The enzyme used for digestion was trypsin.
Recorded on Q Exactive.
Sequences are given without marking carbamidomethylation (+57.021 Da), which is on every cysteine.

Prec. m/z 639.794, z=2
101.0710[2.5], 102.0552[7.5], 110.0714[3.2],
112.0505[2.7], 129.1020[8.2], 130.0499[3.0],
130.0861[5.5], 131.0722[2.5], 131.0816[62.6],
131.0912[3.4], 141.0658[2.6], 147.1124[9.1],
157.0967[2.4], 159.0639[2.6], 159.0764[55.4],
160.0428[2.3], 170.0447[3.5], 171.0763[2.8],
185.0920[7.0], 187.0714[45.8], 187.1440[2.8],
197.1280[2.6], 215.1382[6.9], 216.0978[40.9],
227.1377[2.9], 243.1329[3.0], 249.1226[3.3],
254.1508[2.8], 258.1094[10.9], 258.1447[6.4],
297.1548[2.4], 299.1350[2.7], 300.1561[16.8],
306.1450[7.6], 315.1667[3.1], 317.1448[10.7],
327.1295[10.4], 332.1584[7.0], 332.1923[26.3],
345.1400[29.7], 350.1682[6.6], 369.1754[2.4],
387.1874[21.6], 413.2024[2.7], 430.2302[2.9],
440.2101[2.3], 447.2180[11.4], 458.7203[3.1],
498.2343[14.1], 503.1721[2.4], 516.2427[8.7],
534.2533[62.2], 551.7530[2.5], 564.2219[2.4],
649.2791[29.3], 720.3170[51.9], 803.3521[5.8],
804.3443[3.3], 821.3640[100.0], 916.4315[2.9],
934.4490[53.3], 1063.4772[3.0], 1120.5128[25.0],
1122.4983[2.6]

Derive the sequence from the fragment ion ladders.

Precursor neutral mass is 1277.573 Da (m/z 639.794, charge state 2+).

With water plus a proton (19.018) as the starting point, the y ladder from the C-terminus reads:
y1 147.1124: +128.0946 = K
y3 332.1923: +185.0799 = tentatively A + N, or G + Q, order unknown
y4 447.2180: +115.0257 = D
y5 534.2533: +87.0353 = S
y6 649.2791: +115.0258 = D
y7 720.3170: +71.0379 = A
y8 821.3640: +101.0470 = T
y9 934.4490: +113.0850 = L/I
y ion 1120.5128: +186.0638 = tentatively W, or A + D, or E + G, order unknown
Mass difference, last y ion to MH+: 158.07 = tentatively A + S, or G + T, order unknown

Start at 1.007 (a proton) and follow the b series from the N-terminus:
b2 159.0764: +158.0691 = tentatively A + S, or G + T, order unknown
b3 216.0978: +57.0214 = G
b4 345.1400: +129.0422 = E

These singly charged ions give only part of the sequence: [gap 158.0691]GELTADSD[gap 185.0799]K. Mass does not tell L from I, so L stands for either.

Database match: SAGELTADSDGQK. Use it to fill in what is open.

158.0691 Da is SA, whose residues add up to 158.069.
185.0799 Da is GQ, whose residues add up to 185.080.
Peptide mass: 1277.574 Da (calculated).

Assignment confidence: 99%
Fragment annotation: y1+ +K = 147.11; y3+ +GQ = 332.19; y4+ +D = 447.22; y5+ +S = 534.25; y6+ +D = 649.28; y7+ +A = 720.32; y8+ +T = 821.36; y9+ +L = 934.45; y11+ +GE = 1120.51; b2+ +SA = 159.08; b3+ +G = 216.10; b4+ +E = 345.14; y1-H2O+ = 129.10; y1-NH3+ = 130.09; y2-NH3+ = 258.14; y3-NH3+ = 315.17; y5-H2O+ = 516.24; y8-H2O+ = 803.35; y8-NH3+ = 804.34; y9-H2O+ = 916.43; y9-H2O++ = 458.72; y11-H2O++ = 551.75; b2-H2O+ = 141.07; b4-H2O+ = 327.13; b5-H2O+ = 440.21; a2+ = 131.08; a4+ = 317.14; internal-GE = 187.07; internal-LT-CO = 187.14; internal-LT-H2O = 197.13; internal-LT = 215.14; internal-EL = 243.13; internal-AGE = 258.11; internal-GEL = 300.16; immonium Q = 101.07; immonium E = 102.06